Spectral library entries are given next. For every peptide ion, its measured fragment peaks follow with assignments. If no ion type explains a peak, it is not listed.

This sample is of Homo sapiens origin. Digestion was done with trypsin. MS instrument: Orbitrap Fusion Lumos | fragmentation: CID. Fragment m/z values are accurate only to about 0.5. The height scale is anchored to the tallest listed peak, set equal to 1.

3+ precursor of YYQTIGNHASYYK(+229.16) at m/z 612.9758
[299.11, 0.384] [a2]
[327.10, 0.157] [b2]
[376.26, 0.517] [y1]
[539.31, 0.433] [y2]
[556.43, 0.243] [y7²⁺ or b4]
[568.43, 0.221] [b10²⁺]
[584.75, 0.838] [y8²⁺]
[607.27, 0.343] [precursor-H2O³⁺]
[650.07, 0.242] [b11²⁺]
[692.19, 0.957] [y10²⁺]
[702.43, 0.173] [y3]
[722.53, 0.130] [b12-H2O²⁺]
[756.17, 1.000] [y11²⁺]
Confidence: 0.99

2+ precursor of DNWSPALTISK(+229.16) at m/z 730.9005
[376.24, 0.394] [y1]
[416.06, 0.114] [b3]
[463.27, 0.816] [y2]
[479.82, 0.179] [y7²⁺]
[486.15, 0.109] [b4-NH3]
[503.17, 0.312] [b4]
[523.31, 0.171] [y8²⁺]
[576.39, 0.247] [y3]
[616.43, 0.166] [y9²⁺]
[677.44, 0.603] [y4]
[678.31, 0.115] [y4 M+1]
[721.74, 0.151] [precursor-H2O²⁺]
[766.37, 0.080] [b7-H2O]
[767.30, 0.175] [b7-NH3]
[784.35, 0.270] [b7]
[790.52, 0.101] [y5]
[868.32, 0.108] [b8-NH3]
[885.39, 0.103] [b8]
[958.61, 1.000] [y7]
[959.57, 0.232] [y7 M+1]
[980.47, 0.196] [b9-H2O]
[981.43, 0.245] [b9-NH3]
[998.44, 0.316] [b9]
[1045.67, 0.260] [y8]
[1046.63, 0.088] [y8 M+1]
[1067.49, 0.072] [b10-H2O]
[1085.48, 0.135] [b10]
Confidence: 0.99

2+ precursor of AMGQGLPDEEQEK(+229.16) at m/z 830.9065
[376.30, 0.029] [y1]
[505.30, 0.040] [y2]
[541.24, 0.113] [b6-NH3]
[552.29, 0.043] [y7²⁺]
[558.22, 0.117] [b6]
[633.34, 0.039] [y3]
[729.87, 0.133] [y11²⁺]
[762.31, 0.020] [y4]
[821.96, 0.038] [precursor-H2O²⁺]
[899.30, 0.020] [b9]
[1028.34, 0.021] [b10]
[1103.51, 1.000] [y7]
[1104.50, 0.166] [y7 M+1]
[1156.47, 0.025] [b11]
[1216.63, 0.039] [y8]
[1273.71, 0.074] [y9]
[1285.42, 0.029] [b12]
Confidence: 0.99

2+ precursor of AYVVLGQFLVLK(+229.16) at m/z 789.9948
[334.16, 0.069] [b3]
[376.27, 0.702] [y1]
[433.22, 0.089] [b4]
[489.41, 1.000] [y2]
[546.26, 0.138] [b5]
[588.45, 0.450] [y3]
[603.48, 0.075] [b6]
[623.38, 0.061] [y9²⁺]
[701.49, 0.300] [y4]
[731.43, 0.088] [b7]
[781.22, 0.156] [precursor-H2O²⁺]
[848.53, 0.234] [y5]
[849.67, 0.090] [y5 M+1]
[878.52, 0.197] [b8]
[879.42, 0.059] [b8 M+1]
[976.72, 0.151] [y6]
[991.59, 0.349] [b9]
[992.60, 0.069] [b9 M+1]
[1033.71, 0.479] [y7]
[1090.70, 0.891] [b10]
[1091.62, 0.141] [b10 M+1]
[1146.86, 0.123] [y8]
[1203.81, 0.715] [b11]
[1204.77, 0.113] [b11 M+1]
Confidence: 0.99